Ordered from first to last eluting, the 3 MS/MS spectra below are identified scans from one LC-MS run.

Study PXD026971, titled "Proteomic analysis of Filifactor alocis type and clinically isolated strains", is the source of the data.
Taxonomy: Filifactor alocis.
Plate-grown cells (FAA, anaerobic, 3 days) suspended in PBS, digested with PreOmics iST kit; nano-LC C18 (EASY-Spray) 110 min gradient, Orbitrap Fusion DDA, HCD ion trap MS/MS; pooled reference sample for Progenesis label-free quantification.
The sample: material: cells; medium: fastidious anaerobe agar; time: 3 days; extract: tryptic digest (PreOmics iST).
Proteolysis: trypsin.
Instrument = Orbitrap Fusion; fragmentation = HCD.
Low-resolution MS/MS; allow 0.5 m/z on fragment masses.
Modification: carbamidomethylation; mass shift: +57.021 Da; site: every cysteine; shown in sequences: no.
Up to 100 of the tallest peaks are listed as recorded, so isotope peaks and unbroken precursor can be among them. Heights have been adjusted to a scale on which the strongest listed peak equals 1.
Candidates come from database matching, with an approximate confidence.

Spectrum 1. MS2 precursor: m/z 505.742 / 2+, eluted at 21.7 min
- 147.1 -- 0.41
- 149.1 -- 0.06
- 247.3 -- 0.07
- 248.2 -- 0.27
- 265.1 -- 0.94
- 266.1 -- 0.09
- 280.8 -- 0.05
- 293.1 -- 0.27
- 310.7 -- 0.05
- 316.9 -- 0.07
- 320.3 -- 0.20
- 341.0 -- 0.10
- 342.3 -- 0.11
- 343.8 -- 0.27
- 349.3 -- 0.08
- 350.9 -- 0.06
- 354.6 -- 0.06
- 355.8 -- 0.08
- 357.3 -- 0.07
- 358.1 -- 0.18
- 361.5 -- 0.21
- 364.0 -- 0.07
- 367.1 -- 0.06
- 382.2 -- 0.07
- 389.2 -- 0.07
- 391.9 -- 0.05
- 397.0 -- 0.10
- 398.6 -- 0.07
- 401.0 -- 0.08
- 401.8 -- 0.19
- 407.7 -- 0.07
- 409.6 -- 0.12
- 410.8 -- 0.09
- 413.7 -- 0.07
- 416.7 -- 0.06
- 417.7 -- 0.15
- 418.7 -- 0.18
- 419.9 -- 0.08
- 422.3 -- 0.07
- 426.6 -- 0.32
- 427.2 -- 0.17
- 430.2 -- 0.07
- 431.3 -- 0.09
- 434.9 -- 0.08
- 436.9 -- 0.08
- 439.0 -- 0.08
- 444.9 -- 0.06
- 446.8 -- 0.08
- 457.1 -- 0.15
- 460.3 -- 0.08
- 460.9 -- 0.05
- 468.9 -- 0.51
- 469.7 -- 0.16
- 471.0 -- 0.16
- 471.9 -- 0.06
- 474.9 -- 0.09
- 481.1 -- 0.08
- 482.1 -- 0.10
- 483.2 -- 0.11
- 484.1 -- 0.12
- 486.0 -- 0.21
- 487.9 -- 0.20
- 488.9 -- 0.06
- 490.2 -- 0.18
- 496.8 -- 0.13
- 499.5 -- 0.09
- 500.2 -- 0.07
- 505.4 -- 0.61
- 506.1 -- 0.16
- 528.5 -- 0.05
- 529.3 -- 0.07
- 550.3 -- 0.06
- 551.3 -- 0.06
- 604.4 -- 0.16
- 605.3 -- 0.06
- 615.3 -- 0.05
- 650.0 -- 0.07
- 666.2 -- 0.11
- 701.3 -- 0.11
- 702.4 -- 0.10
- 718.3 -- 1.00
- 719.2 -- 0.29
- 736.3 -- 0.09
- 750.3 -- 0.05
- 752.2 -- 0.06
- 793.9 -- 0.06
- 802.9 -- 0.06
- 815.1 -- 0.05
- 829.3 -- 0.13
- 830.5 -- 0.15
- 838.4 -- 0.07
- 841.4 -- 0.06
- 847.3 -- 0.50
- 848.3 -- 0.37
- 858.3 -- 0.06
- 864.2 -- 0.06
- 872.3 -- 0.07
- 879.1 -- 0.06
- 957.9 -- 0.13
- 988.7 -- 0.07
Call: YENNEITK - very high, 99%
Share of listed intensity explained: 32% | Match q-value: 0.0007 | Protein's organism: Filifactor alocis
Annotated peaks:
- 147.1: y1
- 248.2: y2
- 265.1: a2
- 293.1: b2
- 361.5: y3
- 389.2: b3-H2O
- 490.2: y4
- 496.8: parent-H2O^2
- 604.4: y5
- 605.3: y5 M+1
- 718.3: y6
- 719.2: y6 M+1
- 847.3: y7

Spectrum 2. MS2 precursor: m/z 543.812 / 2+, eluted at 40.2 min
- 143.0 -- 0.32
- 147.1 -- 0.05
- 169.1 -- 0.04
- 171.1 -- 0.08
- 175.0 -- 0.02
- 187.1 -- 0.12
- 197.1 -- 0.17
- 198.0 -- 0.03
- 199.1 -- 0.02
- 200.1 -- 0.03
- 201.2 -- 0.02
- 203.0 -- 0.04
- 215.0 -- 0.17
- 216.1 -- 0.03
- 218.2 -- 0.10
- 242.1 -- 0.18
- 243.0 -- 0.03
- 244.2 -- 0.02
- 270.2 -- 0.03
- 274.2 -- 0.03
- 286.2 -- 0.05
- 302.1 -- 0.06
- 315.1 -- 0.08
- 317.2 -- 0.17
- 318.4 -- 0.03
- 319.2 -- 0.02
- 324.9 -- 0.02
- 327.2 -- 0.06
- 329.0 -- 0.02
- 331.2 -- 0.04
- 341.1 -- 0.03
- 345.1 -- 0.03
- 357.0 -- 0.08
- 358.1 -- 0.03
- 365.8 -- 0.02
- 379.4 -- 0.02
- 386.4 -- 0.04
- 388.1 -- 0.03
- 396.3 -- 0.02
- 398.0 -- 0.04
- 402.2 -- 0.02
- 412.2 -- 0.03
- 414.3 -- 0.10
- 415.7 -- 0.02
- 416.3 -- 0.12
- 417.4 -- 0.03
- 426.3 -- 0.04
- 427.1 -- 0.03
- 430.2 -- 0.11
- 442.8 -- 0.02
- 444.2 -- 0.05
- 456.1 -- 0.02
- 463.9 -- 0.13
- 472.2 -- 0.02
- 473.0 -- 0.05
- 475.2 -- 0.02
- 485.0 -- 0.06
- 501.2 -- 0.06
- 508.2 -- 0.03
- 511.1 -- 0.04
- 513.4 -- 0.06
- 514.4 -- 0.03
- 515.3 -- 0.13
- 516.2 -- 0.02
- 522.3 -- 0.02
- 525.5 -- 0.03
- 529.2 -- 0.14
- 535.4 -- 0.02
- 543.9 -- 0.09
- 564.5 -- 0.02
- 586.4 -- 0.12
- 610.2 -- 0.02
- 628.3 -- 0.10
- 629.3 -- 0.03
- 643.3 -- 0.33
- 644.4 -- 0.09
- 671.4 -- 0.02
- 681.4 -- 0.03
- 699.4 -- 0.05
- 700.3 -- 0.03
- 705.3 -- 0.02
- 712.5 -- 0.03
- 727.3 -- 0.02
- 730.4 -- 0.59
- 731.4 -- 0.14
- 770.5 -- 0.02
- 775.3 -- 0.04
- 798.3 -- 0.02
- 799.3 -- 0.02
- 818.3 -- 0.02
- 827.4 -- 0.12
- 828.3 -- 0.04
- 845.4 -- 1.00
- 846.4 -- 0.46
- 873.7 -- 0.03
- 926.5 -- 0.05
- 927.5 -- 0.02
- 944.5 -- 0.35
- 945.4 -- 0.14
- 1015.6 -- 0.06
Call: AAVDSGAVVVAK - very high, 99%
Share of listed intensity explained: 63% | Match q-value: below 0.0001 | Protein's organism: Filifactor alocis
Annotated peaks:
- 143.0: b2
- 147.1: y1
- 200.1: y2-H2O
- 218.2: y2
- 242.1: b3
- 317.2: y3
- 414.3: y9-H2O^2
- 416.3: y4
- 417.4: y4 M+1
- 426.3: b5-H2O
- 444.2: b5
- 463.9: y10-H2O^2
- 501.2: b6
- 515.3: y5
- 516.2: y5 M+1
- 586.4: y6
- 643.3: y7
- 644.4: y7 M+1
- 671.4: b8
- 730.4: y8
- 731.4: y8 M+1
- 770.5: b9
- 827.4: y9-H2O
- 845.4: y9
- 846.4: y9 M+1
- 926.5: y10-H2O
- 944.5: y10
- 945.4: y10 M+1
- 1015.6: y11

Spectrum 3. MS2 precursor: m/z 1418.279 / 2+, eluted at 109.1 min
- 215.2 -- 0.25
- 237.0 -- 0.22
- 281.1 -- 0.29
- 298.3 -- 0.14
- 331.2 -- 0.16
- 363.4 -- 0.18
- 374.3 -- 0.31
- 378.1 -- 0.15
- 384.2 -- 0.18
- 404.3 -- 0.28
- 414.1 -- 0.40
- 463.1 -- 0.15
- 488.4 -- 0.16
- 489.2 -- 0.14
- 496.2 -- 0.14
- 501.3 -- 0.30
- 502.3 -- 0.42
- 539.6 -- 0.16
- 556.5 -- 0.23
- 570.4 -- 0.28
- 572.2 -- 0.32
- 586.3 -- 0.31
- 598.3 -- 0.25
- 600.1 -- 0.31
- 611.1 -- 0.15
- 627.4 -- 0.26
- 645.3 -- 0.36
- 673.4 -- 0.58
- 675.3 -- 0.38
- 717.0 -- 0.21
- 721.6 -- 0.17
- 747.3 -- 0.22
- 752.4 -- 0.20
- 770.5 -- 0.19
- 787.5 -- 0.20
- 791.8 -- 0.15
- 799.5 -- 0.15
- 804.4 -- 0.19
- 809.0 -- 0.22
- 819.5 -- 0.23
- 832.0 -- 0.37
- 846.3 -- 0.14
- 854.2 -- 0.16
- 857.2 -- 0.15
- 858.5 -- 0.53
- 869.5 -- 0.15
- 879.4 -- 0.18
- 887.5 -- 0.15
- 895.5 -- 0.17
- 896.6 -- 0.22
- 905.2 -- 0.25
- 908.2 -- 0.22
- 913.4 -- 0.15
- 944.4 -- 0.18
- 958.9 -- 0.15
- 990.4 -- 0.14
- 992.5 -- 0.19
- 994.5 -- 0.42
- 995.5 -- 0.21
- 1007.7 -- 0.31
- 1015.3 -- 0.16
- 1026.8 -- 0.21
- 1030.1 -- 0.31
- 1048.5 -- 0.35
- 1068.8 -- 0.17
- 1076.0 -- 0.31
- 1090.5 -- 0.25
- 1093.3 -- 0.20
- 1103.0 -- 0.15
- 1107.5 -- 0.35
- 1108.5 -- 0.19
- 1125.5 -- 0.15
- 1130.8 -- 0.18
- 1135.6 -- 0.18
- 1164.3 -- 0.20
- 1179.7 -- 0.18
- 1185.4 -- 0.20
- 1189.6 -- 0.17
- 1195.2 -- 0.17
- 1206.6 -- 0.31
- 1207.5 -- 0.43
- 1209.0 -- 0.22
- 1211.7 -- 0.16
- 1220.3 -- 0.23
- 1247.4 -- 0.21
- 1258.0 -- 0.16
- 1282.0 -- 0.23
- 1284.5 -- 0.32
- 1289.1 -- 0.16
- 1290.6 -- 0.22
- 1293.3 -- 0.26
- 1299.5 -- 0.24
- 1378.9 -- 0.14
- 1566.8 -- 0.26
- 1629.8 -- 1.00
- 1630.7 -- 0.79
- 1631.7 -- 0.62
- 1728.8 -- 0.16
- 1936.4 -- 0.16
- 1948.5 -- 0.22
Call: IVSPLYLTGYVPELLESITM[Oxidation]VSPGLK - high, 90%
Share of listed intensity explained: 25% | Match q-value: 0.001 | Protein's organism: Filifactor alocis
Annotated peaks:
- 414.1: y4
- 501.3: y5
- 600.1: y6
- 645.3: a6
- 673.4: b6
- 747.3: y7
- 869.5: b8-H2O
- 887.5: b8
- 944.4: b9 or y9-NH3
- 1048.5: y10
- 1107.5: b10
- 1108.5: b10 M+1
- 1206.6: b11
- 1220.3: y22^2
- 1290.6: y12
- 1629.8: y15
- 1630.7: y15 M+1
- 1728.8: y16